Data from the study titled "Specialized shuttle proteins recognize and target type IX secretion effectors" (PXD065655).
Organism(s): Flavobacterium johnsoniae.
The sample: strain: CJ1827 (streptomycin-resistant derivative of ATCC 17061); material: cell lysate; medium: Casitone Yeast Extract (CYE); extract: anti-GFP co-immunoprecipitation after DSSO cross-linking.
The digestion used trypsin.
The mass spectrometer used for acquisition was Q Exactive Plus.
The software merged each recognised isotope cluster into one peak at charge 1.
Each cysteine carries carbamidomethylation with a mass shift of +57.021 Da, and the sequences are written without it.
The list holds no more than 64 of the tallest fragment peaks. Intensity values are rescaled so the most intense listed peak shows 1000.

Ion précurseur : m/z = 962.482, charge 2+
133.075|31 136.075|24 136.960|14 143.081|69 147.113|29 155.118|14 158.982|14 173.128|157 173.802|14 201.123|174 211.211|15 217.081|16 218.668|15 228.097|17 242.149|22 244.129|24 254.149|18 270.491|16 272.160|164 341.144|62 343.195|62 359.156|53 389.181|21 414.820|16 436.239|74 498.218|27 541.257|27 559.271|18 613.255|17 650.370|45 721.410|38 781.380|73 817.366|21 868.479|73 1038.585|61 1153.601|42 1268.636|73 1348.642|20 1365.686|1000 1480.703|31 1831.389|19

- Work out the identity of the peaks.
  AA internal 143.081, y1 147.113, a2 173.128, b2 201.123, TD internal 217.081, VAA internal 242.149, AAT internal 244.129, b3-H2O 254.149, b3 272.160, b4 343.195, AATD internal 359.156, y4 436.239, PN(+0.98)DGI internal 498.218, b6-H2O 541.257, b6 559.271, y6 650.370, y7 721.410, y8 868.479, y10 1038.585, y11 1153.601, y12 1268.636, y13 1365.686, y14 1480.703

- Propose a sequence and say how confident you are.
  * TVAATDPN(+0.98)DGIFATISTTK (confidence 0.99)

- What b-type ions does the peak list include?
  b2, b3, b4 and b6.

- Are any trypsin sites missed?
  None.

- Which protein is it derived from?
  peptidylprolyl isomerase (ppiB, Q8KRN2), residues 32 to 50 (other genes whose proteins hold it: 1).

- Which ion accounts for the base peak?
  Peak m/z 1365.686 -> y13: the last 13 residues (PNDGIFATISTTK), charge 1+.